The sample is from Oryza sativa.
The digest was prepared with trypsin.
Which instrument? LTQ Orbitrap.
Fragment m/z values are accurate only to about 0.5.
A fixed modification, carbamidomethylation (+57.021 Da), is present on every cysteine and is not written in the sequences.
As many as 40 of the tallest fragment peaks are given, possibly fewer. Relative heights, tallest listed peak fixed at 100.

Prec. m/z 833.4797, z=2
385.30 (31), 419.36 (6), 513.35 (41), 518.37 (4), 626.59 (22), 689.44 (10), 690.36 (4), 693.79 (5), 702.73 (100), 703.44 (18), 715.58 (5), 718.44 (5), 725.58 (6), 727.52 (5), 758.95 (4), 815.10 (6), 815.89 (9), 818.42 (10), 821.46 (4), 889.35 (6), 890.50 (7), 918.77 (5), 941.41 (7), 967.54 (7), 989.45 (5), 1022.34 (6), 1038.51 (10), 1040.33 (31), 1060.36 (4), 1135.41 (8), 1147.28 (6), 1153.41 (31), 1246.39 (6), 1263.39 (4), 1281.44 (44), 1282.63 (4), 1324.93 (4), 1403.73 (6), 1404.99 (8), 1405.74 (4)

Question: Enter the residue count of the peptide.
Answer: Peptide length = 15 residues.

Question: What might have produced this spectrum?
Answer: VLEGTQAELVLQPLR
Confidence in the match: 0.99

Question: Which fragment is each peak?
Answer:
b12: 1281.44
y4: 513.35
b11: 1153.41
y3: 385.30
b10: 1040.33
y5: 626.59
y9: 1038.51
b11-H2O: 1135.41
b9: 941.41
y8: 967.54
y6: 725.58
b10-H2O: 1022.34
y13++: 727.52
y7-NH3: 821.46
b12 13C: 1282.63

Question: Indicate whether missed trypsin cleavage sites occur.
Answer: It has none.